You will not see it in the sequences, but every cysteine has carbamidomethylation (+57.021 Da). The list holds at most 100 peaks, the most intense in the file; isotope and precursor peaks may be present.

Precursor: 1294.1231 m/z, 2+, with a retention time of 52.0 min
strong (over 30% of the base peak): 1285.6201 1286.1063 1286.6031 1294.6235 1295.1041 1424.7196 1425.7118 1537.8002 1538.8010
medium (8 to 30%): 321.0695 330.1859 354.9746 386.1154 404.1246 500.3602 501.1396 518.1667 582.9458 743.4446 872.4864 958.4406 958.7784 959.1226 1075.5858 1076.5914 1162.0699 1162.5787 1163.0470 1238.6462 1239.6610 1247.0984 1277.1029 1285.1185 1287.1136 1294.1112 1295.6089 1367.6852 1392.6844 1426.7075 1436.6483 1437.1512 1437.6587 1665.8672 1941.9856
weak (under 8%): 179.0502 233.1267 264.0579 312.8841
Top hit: QNCDQFEKLGEYGFQNELIVR
Assignment confidence: almost certain, 99%
Modifications: only the fixed ones; Theoretical neutral mass: 2586.2173 Da; Precursor error: +5.5 ppm; Source protein: Albumin (ALB, B0JYQ0); Protein's organism: Bos taurus; Precursor neutral mass: 2586.232 Da
Identified fragments: 500.3602 (y4), 743.4446 (y6), 1075.5858 (y9), 1238.6462 (y10), 1367.6852 (y11), 1424.7196 (y12), 1537.8002 (y13), 1665.8672 (y14), 1941.9856 (y16), 518.1667 (b4), 386.1154 (b3-NH3), 501.1396 (b4-NH3), 1285.1185 (parent-H2O^2), 1285.6201 (parent-NH3^2), 1294.1112 (parent^2), 404.1246 (int(CDQ)), 1076.5914 (y9 isotope), 1294.6235 (parent^2 isotope), 1425.7118 (y12 isotope), 1426.7075 (y12 2nd isotope), 1538.8010 (y13 isotope)

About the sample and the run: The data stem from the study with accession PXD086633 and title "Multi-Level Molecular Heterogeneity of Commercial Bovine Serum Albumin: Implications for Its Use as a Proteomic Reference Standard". The sample was sourced from Bos taurus. The sample: material: commercial serum albumin preparation; commercial source: Amersham/GE Healthcare; extract: reduced, carbamidomethylated, trypsin digest. For digestion, trypsin was used. The spectra come from Q Exactive, and fragmentation was by HCD.